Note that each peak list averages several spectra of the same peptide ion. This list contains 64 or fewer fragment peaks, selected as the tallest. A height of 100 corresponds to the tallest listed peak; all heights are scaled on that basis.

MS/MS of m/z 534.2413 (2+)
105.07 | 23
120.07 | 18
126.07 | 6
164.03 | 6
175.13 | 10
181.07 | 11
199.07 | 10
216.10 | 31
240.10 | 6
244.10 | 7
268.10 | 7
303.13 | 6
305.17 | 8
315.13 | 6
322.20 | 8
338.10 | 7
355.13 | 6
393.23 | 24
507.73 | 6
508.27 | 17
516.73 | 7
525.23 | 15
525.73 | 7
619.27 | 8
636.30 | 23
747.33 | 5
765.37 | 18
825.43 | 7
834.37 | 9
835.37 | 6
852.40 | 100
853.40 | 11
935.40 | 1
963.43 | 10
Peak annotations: 175.13 y1, 322.20 y2, 393.23 y3, 508.27 y4, 636.30 y5, 765.37 y6, 852.40 y7, 216.10 b2, 303.13 b3, 305.17 y2-NH3, 619.27 y5-NH3, 747.33 y6-H2O, 834.37 y7-H2O, 963.43 y8-NH3, 199.07 b2-NH3, 525.23 p-H2O++, 120.07 immonium F, 853.40 y7 iso1
Candidate peptides:
- SQSEQDAFR	0.99
Molecular formula: C43H66N14O18 | Monoisotopic mass: 1066.4680 Da | Matched intensity: 73% | From protein: Homer protein homolog 1 (Homer1, Q9Z214) | Residues: 327-335 | Organism: Rattus norvegicus

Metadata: Biological source: Rattus norvegicus. Peptide fragmentation: CID. Expect fragment mass errors of up to 0.5 m/z.